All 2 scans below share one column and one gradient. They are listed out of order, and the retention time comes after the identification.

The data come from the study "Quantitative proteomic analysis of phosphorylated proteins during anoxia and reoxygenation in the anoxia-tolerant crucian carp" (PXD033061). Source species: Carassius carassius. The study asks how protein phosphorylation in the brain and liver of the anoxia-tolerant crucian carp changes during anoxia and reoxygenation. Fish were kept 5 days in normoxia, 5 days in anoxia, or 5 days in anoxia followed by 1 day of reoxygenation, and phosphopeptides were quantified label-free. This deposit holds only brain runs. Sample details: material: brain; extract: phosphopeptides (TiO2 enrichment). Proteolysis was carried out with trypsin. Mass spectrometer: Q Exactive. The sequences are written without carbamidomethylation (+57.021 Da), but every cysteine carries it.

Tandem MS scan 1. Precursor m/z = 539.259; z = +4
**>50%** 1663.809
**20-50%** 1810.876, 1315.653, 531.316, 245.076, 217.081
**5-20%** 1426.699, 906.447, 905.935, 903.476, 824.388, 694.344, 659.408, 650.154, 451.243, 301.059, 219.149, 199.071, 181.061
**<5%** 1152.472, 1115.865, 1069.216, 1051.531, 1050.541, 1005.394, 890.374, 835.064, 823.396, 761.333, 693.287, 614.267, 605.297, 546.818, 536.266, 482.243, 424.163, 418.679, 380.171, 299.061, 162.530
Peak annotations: {"531.316": "y5", "659.408": "y6", "903.476": "y8", "1050.541": "y9", "1315.653": "y11", "536.266": "y13 3+", "1663.809": "y14", "1810.876": "y15", "905.935": "y15 2+", "245.076": "b2", "1426.699": "y12-NH3", "823.396": "y14-H2O 2+", "693.287": "b6-H2O", "217.081": "a2"}
Match: DEVFGYQHQFEDKPSLSK [0.99]
RT (min): 64.8

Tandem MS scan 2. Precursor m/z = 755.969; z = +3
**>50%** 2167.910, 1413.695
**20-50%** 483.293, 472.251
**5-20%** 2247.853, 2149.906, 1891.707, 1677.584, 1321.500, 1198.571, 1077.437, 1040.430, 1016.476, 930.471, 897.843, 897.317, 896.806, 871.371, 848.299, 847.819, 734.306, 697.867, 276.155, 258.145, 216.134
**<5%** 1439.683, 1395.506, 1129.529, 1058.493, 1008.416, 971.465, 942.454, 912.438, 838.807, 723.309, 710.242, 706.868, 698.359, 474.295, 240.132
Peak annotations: {"276.155": "y2", "474.295": "y4", "1395.506": "y11", "734.306": "b6", "871.371": "b7", "1008.416": "b8", "710.242": "b11 2+", "1677.584": "b13", "896.806": "b14 2+", "1891.707": "b15", "258.145": "y2-H2O", "1077.437": "b9-H3PO4", "1321.500": "b11-H3PO4", "847.819": "b14-H3PO4 2+", "723.309": "p-H3PO4 3+"}
Match: (pyro)-QDLEHQHHS(ph)EDEEDVVEK [0.99]
RT (min): 33.1